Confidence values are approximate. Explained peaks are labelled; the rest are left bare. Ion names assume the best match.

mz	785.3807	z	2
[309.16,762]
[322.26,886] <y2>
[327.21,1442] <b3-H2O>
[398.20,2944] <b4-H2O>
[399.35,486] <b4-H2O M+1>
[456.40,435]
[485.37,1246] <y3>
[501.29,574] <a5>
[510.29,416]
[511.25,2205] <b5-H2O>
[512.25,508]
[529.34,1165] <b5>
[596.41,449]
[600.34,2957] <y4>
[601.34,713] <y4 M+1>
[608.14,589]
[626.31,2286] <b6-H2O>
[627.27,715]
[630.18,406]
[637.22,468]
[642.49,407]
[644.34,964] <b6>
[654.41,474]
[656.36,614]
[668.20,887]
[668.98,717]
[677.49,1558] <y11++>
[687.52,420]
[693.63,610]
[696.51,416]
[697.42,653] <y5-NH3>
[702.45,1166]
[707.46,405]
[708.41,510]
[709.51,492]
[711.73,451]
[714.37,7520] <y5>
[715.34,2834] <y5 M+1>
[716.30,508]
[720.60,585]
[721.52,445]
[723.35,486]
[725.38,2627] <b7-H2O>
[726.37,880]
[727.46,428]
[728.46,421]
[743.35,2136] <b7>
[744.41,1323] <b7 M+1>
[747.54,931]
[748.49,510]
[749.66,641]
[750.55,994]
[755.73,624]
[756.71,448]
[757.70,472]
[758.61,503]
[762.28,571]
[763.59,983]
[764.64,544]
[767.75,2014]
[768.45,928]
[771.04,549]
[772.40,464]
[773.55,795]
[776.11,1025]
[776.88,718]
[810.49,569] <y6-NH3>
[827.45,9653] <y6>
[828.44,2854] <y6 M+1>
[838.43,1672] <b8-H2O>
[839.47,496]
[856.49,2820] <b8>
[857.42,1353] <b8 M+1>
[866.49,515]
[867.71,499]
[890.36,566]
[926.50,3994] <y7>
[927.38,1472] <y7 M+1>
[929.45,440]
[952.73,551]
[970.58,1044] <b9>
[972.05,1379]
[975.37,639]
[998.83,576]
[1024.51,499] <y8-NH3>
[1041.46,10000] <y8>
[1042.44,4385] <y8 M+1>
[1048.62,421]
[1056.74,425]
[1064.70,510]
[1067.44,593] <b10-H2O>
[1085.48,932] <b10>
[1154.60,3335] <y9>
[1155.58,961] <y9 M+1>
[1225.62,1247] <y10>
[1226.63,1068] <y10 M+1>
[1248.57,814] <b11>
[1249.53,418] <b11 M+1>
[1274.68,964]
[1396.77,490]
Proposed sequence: ESQALDVLNDYFR [confident]
Mods: none; Residues whose order the peaks leave open: E1-S2, F12-R13

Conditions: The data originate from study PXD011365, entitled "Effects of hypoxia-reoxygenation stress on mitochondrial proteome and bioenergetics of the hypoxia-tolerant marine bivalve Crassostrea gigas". The sample was prepared from Magallana gigas. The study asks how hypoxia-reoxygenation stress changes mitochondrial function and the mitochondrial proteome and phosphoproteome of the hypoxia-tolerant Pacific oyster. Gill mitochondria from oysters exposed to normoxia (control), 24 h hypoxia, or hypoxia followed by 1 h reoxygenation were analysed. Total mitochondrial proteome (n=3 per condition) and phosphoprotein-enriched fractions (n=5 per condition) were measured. Digestion was done with trypsin. Fragment masses are of low resolution, good to about 0.5 m/z.